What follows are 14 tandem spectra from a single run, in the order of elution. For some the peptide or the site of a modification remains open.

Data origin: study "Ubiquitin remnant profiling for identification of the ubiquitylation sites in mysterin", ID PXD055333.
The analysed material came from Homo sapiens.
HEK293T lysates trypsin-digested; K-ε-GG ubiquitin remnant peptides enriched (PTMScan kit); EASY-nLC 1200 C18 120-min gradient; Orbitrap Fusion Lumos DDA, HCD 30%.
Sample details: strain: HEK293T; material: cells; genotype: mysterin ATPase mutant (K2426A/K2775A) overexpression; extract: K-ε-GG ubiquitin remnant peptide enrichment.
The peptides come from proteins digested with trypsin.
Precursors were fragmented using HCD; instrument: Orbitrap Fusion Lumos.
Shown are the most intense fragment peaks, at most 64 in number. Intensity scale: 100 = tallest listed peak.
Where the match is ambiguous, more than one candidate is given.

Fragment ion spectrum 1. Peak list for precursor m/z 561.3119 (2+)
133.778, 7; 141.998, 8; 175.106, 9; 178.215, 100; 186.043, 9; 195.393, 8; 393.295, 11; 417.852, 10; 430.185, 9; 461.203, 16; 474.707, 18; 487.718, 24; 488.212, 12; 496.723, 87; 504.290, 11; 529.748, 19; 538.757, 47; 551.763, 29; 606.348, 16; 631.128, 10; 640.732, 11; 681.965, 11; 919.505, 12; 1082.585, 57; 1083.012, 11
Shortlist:
1) TTAK(+114.04)LSTSAK (confidence 55%)
2) TTAKLSTSAK(+114.04) (confidence 5%)
Positional isomers that this scan does not fully resolve.
What each peak is for the first candidate: a2 175.106, y6 606.348, y8 919.505

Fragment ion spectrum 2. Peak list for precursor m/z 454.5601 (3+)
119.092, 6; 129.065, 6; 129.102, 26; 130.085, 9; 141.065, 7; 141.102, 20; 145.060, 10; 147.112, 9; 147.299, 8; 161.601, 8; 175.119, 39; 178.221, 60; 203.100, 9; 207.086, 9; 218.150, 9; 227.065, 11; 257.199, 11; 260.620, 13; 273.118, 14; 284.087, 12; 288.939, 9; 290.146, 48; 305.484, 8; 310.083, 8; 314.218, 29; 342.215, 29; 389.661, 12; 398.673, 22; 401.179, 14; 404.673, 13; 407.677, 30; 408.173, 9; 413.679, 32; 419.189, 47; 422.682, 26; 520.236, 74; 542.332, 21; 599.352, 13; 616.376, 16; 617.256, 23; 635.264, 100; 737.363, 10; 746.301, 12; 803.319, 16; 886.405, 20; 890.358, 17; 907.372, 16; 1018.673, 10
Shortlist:
1) K(+114.04)VLSGQDTEDR (confidence 99%)
Mass error: +0.1 ppm
Backbone bonds with an ion: 9 of 10
What each peak is: internal SG 145.060, y1 175.119, y4²⁺ 260.620, y2-NH3 273.118, y2 290.146, a2 314.218, b2 342.215, y3-H2O 401.179, y3 419.189, y4 520.236, b4 542.332, b5 599.352, y5-H2O 617.256, y5 635.264, y6-NH3 746.301, y7-NH3 803.319, y8-NH3 890.358, y8 907.372

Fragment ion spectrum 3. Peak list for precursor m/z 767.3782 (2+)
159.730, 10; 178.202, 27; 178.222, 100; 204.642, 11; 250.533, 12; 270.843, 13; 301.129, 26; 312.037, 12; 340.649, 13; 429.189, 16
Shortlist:
1) YHQIGSGK(+114.04)C(+57.02)EIK (confidence 55%)
2) YHQIGSGKC(+57.02)EIK(+114.04) (confidence 5%)
Positional isomers that this scan does not fully resolve.
What each peak is for the first candidate: b2 301.129, b3 429.189

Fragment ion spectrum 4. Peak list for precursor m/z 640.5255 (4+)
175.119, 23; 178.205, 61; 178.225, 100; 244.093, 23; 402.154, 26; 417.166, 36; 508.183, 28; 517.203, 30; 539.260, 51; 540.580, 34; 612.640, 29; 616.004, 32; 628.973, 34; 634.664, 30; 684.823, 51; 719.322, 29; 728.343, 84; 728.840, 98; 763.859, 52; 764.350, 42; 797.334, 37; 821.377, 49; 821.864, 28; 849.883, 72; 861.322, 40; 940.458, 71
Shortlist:
1) GM(+15.99)GGHGYGGAGDASSGFHGGHFVHMR (confidence 90%)
Mass error: +0.5 ppm
Backbone bonds with an ion: 8 of 25
What each peak is: y1 175.119, internal AGD 244.093, b12-H2O²⁺ 508.183, b12²⁺ 517.203, y9²⁺ 539.260, y12²⁺ 684.823, y13-H2O²⁺ 719.322, y13²⁺ 728.343, y13²⁺ 13C 728.840, y14²⁺ 763.859, b10-CH4SO 797.334, y15²⁺ 821.377, y16²⁺ 849.883, b10 861.322, y8 940.458

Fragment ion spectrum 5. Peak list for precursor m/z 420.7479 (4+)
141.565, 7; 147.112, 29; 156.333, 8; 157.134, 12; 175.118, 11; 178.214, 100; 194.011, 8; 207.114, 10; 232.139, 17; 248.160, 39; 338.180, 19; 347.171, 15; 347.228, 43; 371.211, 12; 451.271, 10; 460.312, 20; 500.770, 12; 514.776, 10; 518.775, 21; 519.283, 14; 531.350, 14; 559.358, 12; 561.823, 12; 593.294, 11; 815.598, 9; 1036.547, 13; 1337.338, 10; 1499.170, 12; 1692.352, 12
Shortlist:
1) LSHLKPSSEGLAIVTK (confidence 99%)
Mass error: +0.4 ppm
Backbone bonds with an ion: 8 of 15
What each peak is: y1 147.112, y2 248.160, b3 338.180, y3 347.228, b4 451.271, y4 460.312, b10²⁺ 518.775, y5 531.350, b10 1036.547

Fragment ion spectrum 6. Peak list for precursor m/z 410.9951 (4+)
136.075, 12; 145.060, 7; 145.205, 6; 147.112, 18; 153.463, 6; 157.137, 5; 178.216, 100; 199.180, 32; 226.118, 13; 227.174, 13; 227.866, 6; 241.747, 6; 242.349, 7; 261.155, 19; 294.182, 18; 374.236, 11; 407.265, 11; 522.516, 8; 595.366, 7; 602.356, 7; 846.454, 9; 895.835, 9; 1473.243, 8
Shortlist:
1) LLAEKLK(+114.04)EEVINK (confidence 50%)
2) LLAEK(+114.04)LKEEVINK (confidence 40%)
Positional isomers that this scan does not fully resolve.
What each peak is for the first candidate: y1 147.112, a2 199.180, b2 227.174, y2 261.155, y3 374.236, y5 602.356

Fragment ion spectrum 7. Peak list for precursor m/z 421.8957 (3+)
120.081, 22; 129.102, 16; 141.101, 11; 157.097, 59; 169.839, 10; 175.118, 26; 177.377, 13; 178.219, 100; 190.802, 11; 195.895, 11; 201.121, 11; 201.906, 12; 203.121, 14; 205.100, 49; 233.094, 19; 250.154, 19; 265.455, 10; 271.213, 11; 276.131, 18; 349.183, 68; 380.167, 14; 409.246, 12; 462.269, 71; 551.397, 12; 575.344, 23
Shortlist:
1) TMVDK(+114.04)LLSSR (confidence 99%)
Mass error: -0.0 ppm
Backbone bonds with an ion: 6 of 9
What each peak is: y1 175.118, internal LS 201.121, a2 205.100, b2 233.094, y3 349.183, y6²⁺ 409.246, y4 462.269, y5 575.344

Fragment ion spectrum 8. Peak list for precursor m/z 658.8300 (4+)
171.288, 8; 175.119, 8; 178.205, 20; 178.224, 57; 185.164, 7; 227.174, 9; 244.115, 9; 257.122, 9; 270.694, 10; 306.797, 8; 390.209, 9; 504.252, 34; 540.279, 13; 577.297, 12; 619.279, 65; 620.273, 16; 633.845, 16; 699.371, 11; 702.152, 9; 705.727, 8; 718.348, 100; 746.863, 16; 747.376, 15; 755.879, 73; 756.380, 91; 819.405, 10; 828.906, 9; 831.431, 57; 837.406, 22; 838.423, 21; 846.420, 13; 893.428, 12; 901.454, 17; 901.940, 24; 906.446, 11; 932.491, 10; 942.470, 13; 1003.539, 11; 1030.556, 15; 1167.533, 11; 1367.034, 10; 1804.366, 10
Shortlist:
1) K(+114.04)TATQTGHTLLEDYQIVDNSQR (confidence 90%)
Mass error: +0.8 ppm
Backbone bonds with an ion: 10 of 21
What each peak is: y1 175.119, internal LL 227.174, y4-NH3²⁺ 244.115, y3 390.209, y4 504.252, b10²⁺ 577.297, y5 619.279, b11²⁺ 633.845, y6 718.348, b13²⁺ 755.879, b13²⁺ 13C 756.380, y7 831.431, b14²⁺ 837.406, y14-H2O²⁺ 838.423, y8-NH3 942.470

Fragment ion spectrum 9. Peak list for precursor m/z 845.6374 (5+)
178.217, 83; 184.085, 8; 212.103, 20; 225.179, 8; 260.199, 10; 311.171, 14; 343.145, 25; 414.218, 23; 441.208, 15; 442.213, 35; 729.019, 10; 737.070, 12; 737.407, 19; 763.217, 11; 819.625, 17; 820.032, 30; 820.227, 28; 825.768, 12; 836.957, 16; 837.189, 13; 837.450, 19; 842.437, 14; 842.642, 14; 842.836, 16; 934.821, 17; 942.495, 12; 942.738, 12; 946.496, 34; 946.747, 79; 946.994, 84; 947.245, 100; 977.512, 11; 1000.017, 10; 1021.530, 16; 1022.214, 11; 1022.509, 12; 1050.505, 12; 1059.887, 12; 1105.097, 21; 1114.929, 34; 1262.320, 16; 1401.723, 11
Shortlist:
1) MPNVPNTQPAIMKPTEEHPAYTQIAK(+114.04)EHALAQAELLK (confidence 80%)
2) MPNVPNTQPAIMKPTEEHPAYTQIAKEHALAQAELLK(+114.04) (confidence 5%)
Positional isomers that this scan does not fully resolve.
What each peak is for the first candidate: y2 260.199, internal PNV 311.171, b3 343.145, a4 414.218, internal PNTQ 441.208, b4 442.213, y19³⁺ 737.070, y19³⁺ 13C 737.407, y21³⁺ 825.768, y24³⁺ 934.821, y25³⁺ 977.512, a10 1022.509, b10 1050.505, y19²⁺ 1105.097, y29³⁺ 1114.929, y24²⁺ 1401.723

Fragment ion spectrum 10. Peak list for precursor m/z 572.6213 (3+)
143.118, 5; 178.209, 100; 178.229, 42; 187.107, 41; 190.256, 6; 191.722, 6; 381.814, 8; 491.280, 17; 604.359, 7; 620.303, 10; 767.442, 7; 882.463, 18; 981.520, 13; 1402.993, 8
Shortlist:
1) DVYDK(+114.04)VDYLSSLGK (confidence 90%)
Mass error: +0.4 ppm
Backbone bonds with an ion: 5 of 13
What each peak is: a2 187.107, y5 491.280, y6 604.359, internal VYDK(+114.04) 620.303, y7 767.442, y8 882.463, y9 981.520

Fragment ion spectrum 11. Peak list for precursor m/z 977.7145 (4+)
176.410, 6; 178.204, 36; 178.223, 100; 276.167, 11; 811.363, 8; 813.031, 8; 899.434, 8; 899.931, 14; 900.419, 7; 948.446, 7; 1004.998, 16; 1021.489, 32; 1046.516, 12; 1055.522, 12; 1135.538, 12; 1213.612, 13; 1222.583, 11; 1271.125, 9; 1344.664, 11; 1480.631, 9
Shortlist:
1) LQGK(+114.04)SLFGFSGSHSYSPITVESDFSNPLYEAGDTR (confidence 60%)
What each peak is: y2 276.167, y7 811.363, b16²⁺ 899.434, b16²⁺ 13C 899.931, y16²⁺ 900.419, y9 1021.489, b19-NH3²⁺ 1046.516, y10 1135.538, y11 1222.583

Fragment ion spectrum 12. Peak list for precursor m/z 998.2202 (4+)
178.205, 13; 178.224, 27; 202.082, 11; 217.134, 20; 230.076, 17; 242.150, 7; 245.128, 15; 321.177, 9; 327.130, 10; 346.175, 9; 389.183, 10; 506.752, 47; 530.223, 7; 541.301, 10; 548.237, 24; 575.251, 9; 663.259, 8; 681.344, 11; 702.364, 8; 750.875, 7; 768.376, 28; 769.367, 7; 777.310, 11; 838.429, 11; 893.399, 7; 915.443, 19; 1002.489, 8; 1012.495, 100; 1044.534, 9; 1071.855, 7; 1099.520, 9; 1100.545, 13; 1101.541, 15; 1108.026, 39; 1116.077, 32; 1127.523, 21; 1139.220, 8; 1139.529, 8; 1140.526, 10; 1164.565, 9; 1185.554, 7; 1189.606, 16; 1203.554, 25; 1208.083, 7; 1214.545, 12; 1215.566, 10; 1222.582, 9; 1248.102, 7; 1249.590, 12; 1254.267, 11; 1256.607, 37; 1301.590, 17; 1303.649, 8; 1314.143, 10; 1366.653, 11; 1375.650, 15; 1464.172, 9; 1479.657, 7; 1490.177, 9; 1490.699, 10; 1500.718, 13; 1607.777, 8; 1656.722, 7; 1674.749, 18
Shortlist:
1) NDPFTSDPFTK(+114.04)NPSLPSKLDPFESSDPFSSSSVSSK (confidence 90%)
Mass error: +0.7 ppm
Backbone bonds with an ion: 17 of 35
What each peak is: a2 202.082, internal PF-CO 217.134, b2 230.076, internal PF 245.128, y3 321.177, b3 327.130, internal PFT 346.175, y10²⁺ 506.752, internal PSKLD 541.301, internal PFTSD 548.237, b5 575.251, internal PFESSD 663.259, y7 681.344, y8 768.376, b7 777.310, y9 915.443, y10 1012.495, y29³⁺ 1071.855, y21-NH3²⁺ 1099.520, y21²⁺ 1108.026, y11 1127.523, y31³⁺ 1139.220, y22²⁺ 1164.565, y23²⁺ 1208.083, y12 1214.545, y24-NH3²⁺ 1248.102, y34³⁺ 1254.267, y24²⁺ 1256.607, y13 1301.590, y16-H2O 1656.722, y16 1674.749

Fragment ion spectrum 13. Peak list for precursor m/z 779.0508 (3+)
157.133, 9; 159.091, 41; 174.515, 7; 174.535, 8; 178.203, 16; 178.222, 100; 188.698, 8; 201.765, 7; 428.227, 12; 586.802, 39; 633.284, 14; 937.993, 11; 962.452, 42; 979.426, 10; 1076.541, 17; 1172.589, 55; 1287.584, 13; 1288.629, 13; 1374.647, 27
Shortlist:
1) LAWGLC(+57.02)FLSDPISK(+114.04)DDVER (confidence 90%)
Mass error: -0.4 ppm
Backbone bonds with an ion: 5 of 18
What each peak is: a2 157.133, imm. W 159.091, b4 428.227, y9²⁺ 586.802, y5 633.284, y7 962.452, y9 1172.589, y11 1374.647

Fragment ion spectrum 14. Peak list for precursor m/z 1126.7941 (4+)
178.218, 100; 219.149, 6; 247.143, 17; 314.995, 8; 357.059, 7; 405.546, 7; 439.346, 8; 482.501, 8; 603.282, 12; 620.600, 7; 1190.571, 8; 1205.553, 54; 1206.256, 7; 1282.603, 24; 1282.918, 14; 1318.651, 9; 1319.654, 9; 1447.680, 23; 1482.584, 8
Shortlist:
1) VFVGGLSPDTSEEQIKEYFGAFGEIENIELPMDTK(+114.04)TNER (confidence 60%)
What each peak is: a2 219.149, b2 247.143, y9²⁺ 603.282, y9 1205.553, y11 1447.680